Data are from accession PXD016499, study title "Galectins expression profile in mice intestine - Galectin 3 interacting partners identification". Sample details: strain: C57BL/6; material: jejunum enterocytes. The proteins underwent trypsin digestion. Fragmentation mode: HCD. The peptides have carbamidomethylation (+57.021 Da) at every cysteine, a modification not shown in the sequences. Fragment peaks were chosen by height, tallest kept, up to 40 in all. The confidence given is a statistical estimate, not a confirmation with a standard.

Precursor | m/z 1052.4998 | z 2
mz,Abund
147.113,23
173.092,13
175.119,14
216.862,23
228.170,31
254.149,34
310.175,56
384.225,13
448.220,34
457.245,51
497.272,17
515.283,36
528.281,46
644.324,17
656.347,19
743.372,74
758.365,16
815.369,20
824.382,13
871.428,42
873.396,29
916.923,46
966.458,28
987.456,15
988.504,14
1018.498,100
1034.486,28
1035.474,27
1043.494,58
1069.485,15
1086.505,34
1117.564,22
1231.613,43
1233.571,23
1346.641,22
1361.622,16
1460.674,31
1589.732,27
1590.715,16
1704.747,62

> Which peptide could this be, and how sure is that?
ATVKDENDNVFQSQAFYK [99%]

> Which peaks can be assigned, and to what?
{"147.11": "y1", "173.09": "b2", "228.17": "internal-VK", "254.15": "b3-H2O", "310.18": "y2", "457.25": "y3", "497.27": "b5-H2O", "515.28": "b5", "528.28": "y4", "644.32": "b6", "743.37": "y6", "758.37": "b7", "824.38": "b15(2+)", "871.43": "y7", "873.40": "b8", "916.92": "y15(2+)", "966.46": "y16(2+)", "1018.50": "y8", "1043.49": "p-H2O(2+)", "1069.49": "b10-NH3", "1086.51": "b10", "1117.56": "y9", "1231.61": "y10", "1233.57": "b11", "1346.64": "y11", "1361.62": "b12", "1460.67": "y12", "1589.73": "y13", "1704.75": "y14"}